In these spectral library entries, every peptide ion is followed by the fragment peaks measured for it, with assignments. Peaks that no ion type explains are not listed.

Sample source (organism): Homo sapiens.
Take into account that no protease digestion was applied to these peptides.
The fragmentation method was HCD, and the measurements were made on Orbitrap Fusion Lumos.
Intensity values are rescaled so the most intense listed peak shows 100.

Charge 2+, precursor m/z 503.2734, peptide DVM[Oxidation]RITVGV
{118.09, 40} = y1|{157.10, 24} = y2-H2O|{173.13, 32} = internal TV-CO|{175.11, 100} = y2
{183.11, 7} = internal TV-H2O|{187.11, 77} = a2|{187.14, 8} = internal IT-CO|{201.12, 24} = internal TV
{215.10, 14} = b2|{215.14, 7} = internal IT|{274.18, 16} = y3|{357.68, 21} = b6-H2O^2+
{366.69, 21} = b6^2+|{494.27, 9} = parent-H2O^2+|{518.24, 17} = b4|{603.33, 9} = a5
{631.32, 21} = b5|{644.41, 14} = y6|{668.37, 15} = b6-CH4SO|{704.38, 11} = a6
{714.36, 34} = b6-H2O|{727.45, 31} = y7-CH4SO|{732.37, 80} = b6|{767.44, 28} = b7-CH4SO
{791.44, 58} = y7|{803.44, 49} = a7|{824.46, 26} = b8-CH4SO|{831.44, 88} = b7
{888.46, 51} = b8
Reliability: 99%

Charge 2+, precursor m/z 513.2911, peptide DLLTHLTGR
{110.07, 8} = imm(H)|{159.08, 3} = internal TG|{175.12, 6} = y1|{197.13, 3} = internal LT-H2O
{201.12, 55} = a2|{215.14, 5} = internal LT|{229.12, 51} = b2|{232.14, 6} = y2
{239.11, 5} = internal TH|{292.17, 37} = y5^2+|{314.21, 4} = a3|{333.19, 22} = y3
{342.20, 14} = b3|{342.69, 35} = y6^2+|{352.20, 5} = internal LTH|{390.23, 6} = y7-H2O^2+
{399.23, 37} = y7^2+|{443.25, 6} = b4|{446.27, 41} = y4|{455.78, 12} = y8^2+
{504.29, 18} = parent-H2O^2+|{552.31, 4} = a5|{562.30, 7} = b5-H2O|{580.31, 7} = b5
{583.33, 67} = y5|{666.37, 3} = y6-H2O|{684.38, 100} = y6|{693.39, 6} = b6
{780.44, 3} = y7-NH3|{797.46, 47} = y7
Reliability: 99%

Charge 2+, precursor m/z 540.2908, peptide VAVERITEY
{136.08, 12} = imm(Y)|{143.12, 33} = a2|{171.11, 32} = b2|{182.08, 22} = y1
{201.12, 2} = internal VE-CO|{203.10, 3} = internal TE-CO|{213.09, 2} = internal TE-H2O|{229.12, 2} = internal VE
{231.10, 7} = internal TE|{270.18, 2} = b3|{293.11, 15} = y2-H2O|{455.24, 1} = y7^2+
{500.28, 1} = internal ERIT|{555.33, 8} = b5|{640.41, 3} = a6|{668.41, 7} = b6
{681.36, 9} = y5|{741.46, 4} = a7|{751.45, 2} = b7-H2O|{769.46, 14} = b7
{792.39, 4} = y6-H2O|{810.40, 38} = y6|{870.51, 5} = a8|{880.49, 1} = b8-H2O
{891.46, 4} = y7-H2O|{898.50, 30} = b8|{909.47, 100} = y7|{962.49, 3} = y8-H2O
{980.51, 61} = y8
Reliability: 99%

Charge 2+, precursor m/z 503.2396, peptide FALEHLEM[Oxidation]
{110.07, 8} = imm(H)|{120.08, 100} = imm(F)|{166.05, 20} = y1|{191.12, 54} = a2
{219.11, 32} = b2|{243.13, 3} = internal LE|{251.15, 8} = internal HL|{267.11, 6} = internal EH
{277.08, 7} = y2-H2O|{362.18, 4} = internal LEH-H2O|{380.19, 24} = internal LEH|{408.18, 6} = y3
{451.23, 6} = internal ALEH|{481.24, 4} = y4-CH4SO|{493.28, 12} = internal LEHL|{509.24, 3} = internal EHLE
{545.24, 20} = y4|{598.30, 5} = b5|{656.27, 7} = y5-H2O|{674.28, 10} = y5
{711.38, 5} = b6|{723.37, 11} = y6-CH4SO|{769.36, 6} = y6-H2O|{787.37, 53} = y6
{794.41, 11} = y7-CH4SO|{840.42, 7} = b7|{858.40, 40} = y7
Reliability: 99%